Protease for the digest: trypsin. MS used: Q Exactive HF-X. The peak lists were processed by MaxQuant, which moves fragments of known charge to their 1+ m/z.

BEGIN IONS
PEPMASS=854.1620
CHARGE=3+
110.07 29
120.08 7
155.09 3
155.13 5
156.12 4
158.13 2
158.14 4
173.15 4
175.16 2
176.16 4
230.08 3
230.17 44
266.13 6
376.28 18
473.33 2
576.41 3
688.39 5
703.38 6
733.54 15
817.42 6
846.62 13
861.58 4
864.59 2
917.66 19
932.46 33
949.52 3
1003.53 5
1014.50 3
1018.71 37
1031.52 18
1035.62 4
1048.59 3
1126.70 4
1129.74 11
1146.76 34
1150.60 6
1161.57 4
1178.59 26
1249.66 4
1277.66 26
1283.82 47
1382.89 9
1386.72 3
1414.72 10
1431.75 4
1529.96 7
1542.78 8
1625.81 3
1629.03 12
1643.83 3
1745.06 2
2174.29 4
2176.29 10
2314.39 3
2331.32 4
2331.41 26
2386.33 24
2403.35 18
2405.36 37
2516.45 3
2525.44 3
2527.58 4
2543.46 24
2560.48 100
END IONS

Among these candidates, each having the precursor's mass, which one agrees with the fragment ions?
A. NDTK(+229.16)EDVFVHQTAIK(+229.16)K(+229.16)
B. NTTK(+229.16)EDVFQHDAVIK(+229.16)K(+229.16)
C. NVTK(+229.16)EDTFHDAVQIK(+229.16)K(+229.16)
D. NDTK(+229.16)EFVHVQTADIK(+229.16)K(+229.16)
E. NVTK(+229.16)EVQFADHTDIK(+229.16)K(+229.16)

Answer: A, NDTK(+229.16)EDVFVHQTAIK(+229.16)K(+229.16). Looking at matched b and y ions, we get 21 for A, 3 for B, 3 for C, 7 for D and 3 for E.

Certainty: 99%
Interpreted peaks:
imm H: 110.07
imm F: 120.08
b2: 230.08
intact tag: 230.17
int(HQ): 266.13
y1: 376.28
b4: 688.39
int(DTK(+229.16)E): 703.38
y2: 733.54
b5: 817.42
y3: 846.62
y4: 917.66
b6: 932.46
a7: 1003.53
b7-NH3: 1014.50
y5: 1018.71
b7: 1031.52
y6-NH3: 1129.74
y6: 1146.76
a8: 1150.60
b8-NH3: 1161.57
b8: 1178.59
a9: 1249.66
b9: 1277.66
y7: 1283.82
y8: 1382.89
a10: 1386.72
b10: 1414.72
y9: 1529.96
b11: 1542.78
b12-H2O: 1625.81
y10: 1629.03
b12: 1643.83
y14-NH3: 2314.39
y14: 2331.41
p: 2560.48